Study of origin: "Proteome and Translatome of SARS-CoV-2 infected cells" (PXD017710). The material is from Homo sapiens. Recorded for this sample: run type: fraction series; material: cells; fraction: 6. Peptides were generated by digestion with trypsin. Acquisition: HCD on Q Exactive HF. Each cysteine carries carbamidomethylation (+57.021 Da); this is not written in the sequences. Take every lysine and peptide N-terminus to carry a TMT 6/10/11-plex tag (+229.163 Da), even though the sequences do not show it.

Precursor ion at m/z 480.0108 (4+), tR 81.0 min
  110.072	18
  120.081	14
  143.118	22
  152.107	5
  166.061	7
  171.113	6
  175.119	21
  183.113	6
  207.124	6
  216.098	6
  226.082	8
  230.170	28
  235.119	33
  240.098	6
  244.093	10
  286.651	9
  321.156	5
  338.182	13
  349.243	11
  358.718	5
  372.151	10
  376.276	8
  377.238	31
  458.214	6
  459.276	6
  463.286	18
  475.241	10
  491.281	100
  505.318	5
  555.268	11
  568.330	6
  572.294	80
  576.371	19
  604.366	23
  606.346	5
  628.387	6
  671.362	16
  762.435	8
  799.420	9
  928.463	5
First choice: FNLTGLNEQVPHYR 0.99
Modifications: only the fixed ones
Molecular formula: C84[13C]4H134N23[15N]O24
Theoretical neutral mass: 1916.0107 Da
Backbone bonds with an ion: 11 of 13
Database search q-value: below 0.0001
Protein match: Casein kinase II subunit beta (CSNK2B, P67870)
Assigned peaks:
  110.072	18 <immonium H>
  120.081	14 <immonium F>
  143.118	22 <int(GL-CO)>
  152.107	5 <none>
  166.061	7 <none>
  171.113	6 <int(GL)>
  175.119	21 <y1>
  183.113	6 <none>
  207.124	6 <int(PH-CO)>
  216.098	6 <int(NE-CO)>
  226.082	8 <int(NE-H2O)>
  230.170	28 <intact tag>
  235.119	33 <int(PH)>
  240.098	6 <none>
  244.093	10 <int(NE)>
  286.651	9 <y4++>
  321.156	5 <y2-NH3>
  338.182	13 <y2>
  349.243	11 <a1>
  358.718	5 <none>
  372.151	10 <int(NEQ)>
  376.276	8 <none>
  377.238	31 <b1>
  458.214	6 <y3-NH3>
  459.276	6 <none>
  463.286	18 <a2>
  475.241	10 <y3>
  491.281	100 <b2>
  505.318	5 <none>
  555.268	11 <y4-NH3>
  568.330	6 <none>
  572.294	80 <y4>
  576.371	19 <a3>
  604.366	23 <b3>
  606.346	5 <none>
  628.387	6 <none>
  671.362	16 <y5>
  762.435	8 <b5>
  799.420	9 <y6>
  928.463	5 <y7>